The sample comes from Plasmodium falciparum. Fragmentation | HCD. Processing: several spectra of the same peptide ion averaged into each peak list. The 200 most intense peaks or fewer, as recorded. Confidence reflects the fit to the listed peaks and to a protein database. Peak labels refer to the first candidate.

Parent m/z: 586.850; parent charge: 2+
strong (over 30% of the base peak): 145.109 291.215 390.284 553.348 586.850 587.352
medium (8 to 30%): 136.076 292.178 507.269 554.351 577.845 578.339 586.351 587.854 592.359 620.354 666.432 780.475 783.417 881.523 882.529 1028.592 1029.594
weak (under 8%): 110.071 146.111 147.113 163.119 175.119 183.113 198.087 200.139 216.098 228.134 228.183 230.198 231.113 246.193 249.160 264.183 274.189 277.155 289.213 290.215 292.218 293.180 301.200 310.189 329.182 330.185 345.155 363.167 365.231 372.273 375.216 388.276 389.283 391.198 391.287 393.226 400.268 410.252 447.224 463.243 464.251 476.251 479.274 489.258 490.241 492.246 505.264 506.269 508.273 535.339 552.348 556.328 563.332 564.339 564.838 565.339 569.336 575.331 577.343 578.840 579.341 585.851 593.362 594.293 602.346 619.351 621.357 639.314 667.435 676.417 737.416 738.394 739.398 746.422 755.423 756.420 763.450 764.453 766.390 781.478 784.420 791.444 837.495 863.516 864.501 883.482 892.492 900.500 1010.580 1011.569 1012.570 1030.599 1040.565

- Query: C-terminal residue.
  Lysine, K.

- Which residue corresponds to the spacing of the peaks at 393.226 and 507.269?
  A gap of 114.043 fits asparagine (N), residue mass 114.043.

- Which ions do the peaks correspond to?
  291.215  y1
390.284  y2
553.348  y3
666.432  y4
780.475  y5
881.523  y6
292.178  b1
393.226  b2
507.269  b3
620.354  b4
783.417  b5
274.189  y1-NH3
372.273  y2-H2O
535.339  y3-H2O
763.450  y5-NH3
863.516  y6-H2O
375.216  b2-H2O
489.258  b3-H2O
490.241  b3-NH3
602.346  b4-H2O
766.390  b5-NH3
264.183  a1
365.231  a2
479.274  a3
592.359  a4
755.423  a5
577.845  prec-H2O++
578.339  prec-NH3++
586.850  prec++
198.087  int TN-H2O
200.139  int NL-CO
216.098  int TN
228.134  int NL
249.160  int LY-CO
277.155  int LY
329.182  int TNL
391.198  int NLY
492.246  int TNLY
136.076  Y immonium
145.109  cleaved tag
146.111  cleaved tag isotope
292.218  y1 isotope
293.180  b1 isotope
330.185  int TNL isotope
391.287  y2 isotope
508.273  b3 isotope
554.351  y3 isotope
578.840  prec-NH3++ isotope
579.341  prec-NH3++ 2nd isotope
587.352  prec++ isotope
587.854  prec++ 2nd isotope
593.362  a4 isotope
621.357  b4 isotope
667.435  y4 isotope
756.420  a5 isotope
764.453  y5-NH3 isotope
781.478  y5 isotope
784.420  b5 isotope
882.529  y6 isotope

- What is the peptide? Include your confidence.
  (itraq4)-FTNLYVK(itraq4)
Probability: 0.99

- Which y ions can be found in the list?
  y1, y2, y3, y4, y5 and y6.

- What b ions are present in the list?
  b1, b2, b3, b4 and b5.